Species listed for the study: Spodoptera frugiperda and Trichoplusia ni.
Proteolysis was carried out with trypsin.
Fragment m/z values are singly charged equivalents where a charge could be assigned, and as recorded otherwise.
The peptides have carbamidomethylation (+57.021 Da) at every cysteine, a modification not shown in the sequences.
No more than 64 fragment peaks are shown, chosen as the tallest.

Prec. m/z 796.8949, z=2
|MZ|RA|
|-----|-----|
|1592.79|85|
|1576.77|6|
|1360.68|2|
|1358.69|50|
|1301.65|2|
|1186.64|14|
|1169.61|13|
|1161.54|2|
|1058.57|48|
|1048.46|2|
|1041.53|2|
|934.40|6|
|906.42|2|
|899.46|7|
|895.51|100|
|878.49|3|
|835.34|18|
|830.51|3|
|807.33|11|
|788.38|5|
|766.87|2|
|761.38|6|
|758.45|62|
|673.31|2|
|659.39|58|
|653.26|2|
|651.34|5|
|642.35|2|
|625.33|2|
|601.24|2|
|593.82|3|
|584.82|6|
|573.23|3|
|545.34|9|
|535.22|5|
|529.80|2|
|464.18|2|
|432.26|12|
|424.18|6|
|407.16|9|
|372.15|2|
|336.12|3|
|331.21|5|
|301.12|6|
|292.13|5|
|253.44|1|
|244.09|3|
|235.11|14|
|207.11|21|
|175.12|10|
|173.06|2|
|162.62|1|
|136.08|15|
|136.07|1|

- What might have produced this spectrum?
  AYGDQYHVNLTGVR
Posterior probability: 0.99

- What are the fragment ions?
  [(136.08, "immonium Y"), (173.06, "int. GD"), (175.12, "y1"), (207.11, "a2"), (235.11, "b2"), (244.09, "int. DQ"), (292.13, "b3"), (331.21, "y3"), (336.12, "int. YGD"), (407.16, "b4"), (432.26, "y4"), (464.18, "int. YGDQ"), (529.80, "y9++"), (535.22, "b5"), (545.34, "y5"), (584.82, "y10-H2O++"), (593.82, "y10++"), (642.35, "y6-NH3"), (651.34, "y11++"), (659.39, "y6"), (758.45, "y7"), (761.38, "y13++"), (788.38, "precursor-NH3++"), (835.34, "b7"), (878.49, "y8-NH3"), (895.51, "y8"), (934.40, "b8"), (1048.46, "b9"), (1058.57, "y9"), (1161.54, "b10"), (1169.61, "y10-NH3"), (1186.64, "y10"), (1301.65, "y11"), (1358.69, "y12"), (1592.79, "precursor")]

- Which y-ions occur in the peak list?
  y1, y3, y4, y5, y6, y7, y8, y9, y10, y11, y12 and y13.

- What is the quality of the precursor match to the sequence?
  m/z (calc) = 796.8944; error = +0.6 ppm.